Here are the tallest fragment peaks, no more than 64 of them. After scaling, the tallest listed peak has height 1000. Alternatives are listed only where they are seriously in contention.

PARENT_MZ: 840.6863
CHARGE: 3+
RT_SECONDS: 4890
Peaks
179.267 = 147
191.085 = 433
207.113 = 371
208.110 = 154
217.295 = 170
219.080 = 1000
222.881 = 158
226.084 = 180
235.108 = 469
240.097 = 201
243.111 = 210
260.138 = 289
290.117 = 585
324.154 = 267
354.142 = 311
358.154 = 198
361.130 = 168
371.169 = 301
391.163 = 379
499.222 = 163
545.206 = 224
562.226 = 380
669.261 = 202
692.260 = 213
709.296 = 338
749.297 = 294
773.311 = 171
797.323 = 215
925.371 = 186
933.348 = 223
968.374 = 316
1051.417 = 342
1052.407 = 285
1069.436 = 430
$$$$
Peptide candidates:
#1 M[+15.9949]AATGNFGSDTWGNSGQQNQQYAA - 90%
Mods: oxidation on M1; Monoisotopic mass: 2519.0408 Da; Precursor error: -1.5 ppm; Intensity explained: 68%; Cleavages seen: 8 of 23; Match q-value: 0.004; Taxon: Ramazzottius varieornatus; Observed mass: 2519.037 Da; Specificity: one end was not made by the enzyme
Marked peaks:
- 191.085: a2
- 207.113: internal YA-CO
- 219.080: b2
- 235.108: internal YA
- 290.117: b3
- 324.154: y3
- 371.169: internal QQN
- 391.163: b4
- 499.222: internal QQNQ
- 545.206: b6-NH3
- 562.226: b6
- 692.260: b7-NH3
- 709.296: b7
- 749.297: b8-NH3
- 968.374: b10
- 1051.417: b11-H2O
- 1052.407: b11-NH3
- 1069.436: b11

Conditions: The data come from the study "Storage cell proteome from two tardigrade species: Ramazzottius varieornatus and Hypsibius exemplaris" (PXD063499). Species in the dataset: Ramazzottius varieornatus and Hypsibius exemplaris. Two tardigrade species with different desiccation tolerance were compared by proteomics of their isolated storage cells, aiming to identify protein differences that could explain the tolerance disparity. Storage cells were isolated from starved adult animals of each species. Sample details: material: storage cells; treatment: starved 48 h. Cleaved with trypsin. Tandem mass spectra were obtained on Orbitrap Exploris 480 by means of HCD fragmentation.